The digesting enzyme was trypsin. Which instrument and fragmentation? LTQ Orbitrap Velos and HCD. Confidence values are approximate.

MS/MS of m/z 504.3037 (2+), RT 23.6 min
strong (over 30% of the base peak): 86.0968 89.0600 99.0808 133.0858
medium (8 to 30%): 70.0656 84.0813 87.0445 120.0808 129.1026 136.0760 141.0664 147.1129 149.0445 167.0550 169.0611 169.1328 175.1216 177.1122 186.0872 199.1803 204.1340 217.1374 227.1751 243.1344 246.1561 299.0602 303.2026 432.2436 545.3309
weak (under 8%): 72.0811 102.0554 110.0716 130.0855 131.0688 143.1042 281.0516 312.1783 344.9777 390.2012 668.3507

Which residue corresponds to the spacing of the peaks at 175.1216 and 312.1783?
The spacing comes out at 137.0567. That corresponds to histidine (H), residue mass 137.0589.

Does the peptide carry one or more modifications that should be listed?
None.

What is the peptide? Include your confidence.
ILLNIEHR
Estimated confidence: 0.99

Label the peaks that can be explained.
175.1216 (y1 +R), 312.1783 (y2 +H), 668.3507 (y5 +NIE), 227.1751 (b2 +IL), 199.1803 (a2), 86.0968 (L/I immonium), 102.0554 (E immonium), 110.0716 (H immonium)

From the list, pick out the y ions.
y1, y2 and y5.

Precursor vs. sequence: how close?
The m/z calculates to 504.3035, so the error is +0.5 ppm.

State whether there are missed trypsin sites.
No missed cleavages.

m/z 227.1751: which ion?
m/z 227.1751 is identified as b2, representing the first 2 residues (IL), charge 1+.